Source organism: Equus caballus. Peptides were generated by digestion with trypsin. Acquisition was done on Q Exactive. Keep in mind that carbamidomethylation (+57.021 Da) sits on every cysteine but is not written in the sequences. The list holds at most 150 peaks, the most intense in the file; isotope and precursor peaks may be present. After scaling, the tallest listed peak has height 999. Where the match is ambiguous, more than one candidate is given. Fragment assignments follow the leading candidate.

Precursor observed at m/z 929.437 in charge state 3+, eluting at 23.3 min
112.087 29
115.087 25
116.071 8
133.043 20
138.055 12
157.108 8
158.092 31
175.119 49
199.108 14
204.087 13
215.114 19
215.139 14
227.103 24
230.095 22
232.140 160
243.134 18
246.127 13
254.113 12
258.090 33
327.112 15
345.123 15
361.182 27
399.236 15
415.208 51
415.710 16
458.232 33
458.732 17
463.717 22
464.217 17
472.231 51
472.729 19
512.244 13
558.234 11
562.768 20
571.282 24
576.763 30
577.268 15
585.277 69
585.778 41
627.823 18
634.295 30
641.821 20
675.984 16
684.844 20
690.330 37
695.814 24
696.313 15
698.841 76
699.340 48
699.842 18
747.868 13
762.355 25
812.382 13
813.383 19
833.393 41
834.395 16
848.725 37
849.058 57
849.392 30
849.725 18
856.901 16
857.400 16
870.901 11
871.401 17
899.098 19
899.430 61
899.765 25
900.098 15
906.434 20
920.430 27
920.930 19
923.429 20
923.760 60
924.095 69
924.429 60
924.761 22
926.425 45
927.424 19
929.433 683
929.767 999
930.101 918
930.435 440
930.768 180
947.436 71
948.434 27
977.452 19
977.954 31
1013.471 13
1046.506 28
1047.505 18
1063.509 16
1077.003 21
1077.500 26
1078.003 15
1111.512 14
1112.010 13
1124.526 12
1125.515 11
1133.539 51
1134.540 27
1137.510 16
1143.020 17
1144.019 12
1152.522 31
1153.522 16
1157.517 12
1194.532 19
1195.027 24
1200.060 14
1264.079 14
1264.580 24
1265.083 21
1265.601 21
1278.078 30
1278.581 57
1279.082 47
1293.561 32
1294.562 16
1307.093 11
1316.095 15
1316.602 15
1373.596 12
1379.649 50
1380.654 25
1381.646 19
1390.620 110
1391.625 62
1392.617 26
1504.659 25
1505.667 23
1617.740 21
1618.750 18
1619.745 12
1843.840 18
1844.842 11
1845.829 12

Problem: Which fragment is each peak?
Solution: y_1 175.119, y_2 232.140, y_3 361.182, y_5 634.295, y_6 762.355, y_7 833.393, y_8 947.436, y_9 1046.506, y_10 1133.539, y_11 1293.561, y_12 1390.620, y_12++ 695.814, y_13 1504.659, y_14 1617.740, y_16 1843.840, y_19++ 1137.510, y_20++ 1194.532, y_21+++ 848.725, b_2 243.134, b_3 399.236, b_6++ 415.208, b_7++ 472.231, b_9++ 585.277, b_10++ 641.821, b_11++ 698.841, b_14++ 870.901, b_15++ 920.430, b_16++ 977.452, b_18++ 1077.003, b_21++ 1278.078, y_1-H2O 157.108, y_1-NH3 158.092, y_2-NH3 215.114, y_12-NH3 1373.596, y_21-NH3++ 1264.079, b_6-NH3 812.382, b_7-NH3 926.425, b_7-NH3++ 463.717, b_8-NH3++ 512.244, b_9-NH3 1152.522, b_9-NH3++ 576.763, b_10-NH3 1265.601, b_11-NH3 1379.649, b_11-NH3++ 690.330, a_2 215.139, precursor-H2O+++ 923.429, precursor-NH3+++ 923.760, precursor+++ 929.433, internal PE-CO 199.108, internal PE 227.103, internal PC-CO 230.095, internal PC 258.090, internal PCS-H2O 327.112, internal PCS 345.123, internal PCSVN 558.234, immonium R-NH3 112.087, immonium C(cam) 133.043, b_6++ iso1 415.710, b_7-NH3++ iso1 464.217, b_7++ iso1 472.729, b_9-NH3++ iso1 577.268, b_9++ iso1 585.778, y_12++ iso1 696.313, b_11++ iso1 699.340, b_11++ iso2 699.842, y_7 iso1 834.395, y_21+++ iso1 849.058, y_21+++ iso2 849.392, y_21+++ iso3 849.725, b_14++ iso1 871.401, b_15++ iso1 920.930, precursor-NH3+++ iso1 924.095, precursor-NH3+++ iso2 924.429, precursor-NH3+++ iso3 924.761, b_7-NH3 iso1 927.424, precursor+++ iso1 929.767, precursor+++ iso2 930.101, precursor+++ iso3 930.435, y_8 iso1 948.434, b_16++ iso1 977.954, y_9 iso1 1047.505, b_18++ iso1 1077.500, b_18++ iso2 1078.003, y_10 iso1 1134.540, b_9-NH3 iso1 1153.522, y_20++ iso1 1195.027, y_21-NH3++ iso1 1264.580, y_21-NH3++ iso2 1265.083, b_21++ iso1 1278.581, b_21++ iso2 1279.082, y_11 iso1 1294.562, b_11-NH3 iso1 1380.654, b_11-NH3 iso2 1381.646, y_12 iso1 1391.625, y_12 iso2 1392.617, y_13 iso1 1505.667, y_14 iso1 1618.750, y_14 iso2 1619.745, y_16 iso1 1844.842

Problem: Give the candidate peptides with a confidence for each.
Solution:
- IERNCRNPELNPCSVNAQCIEGR | 0.99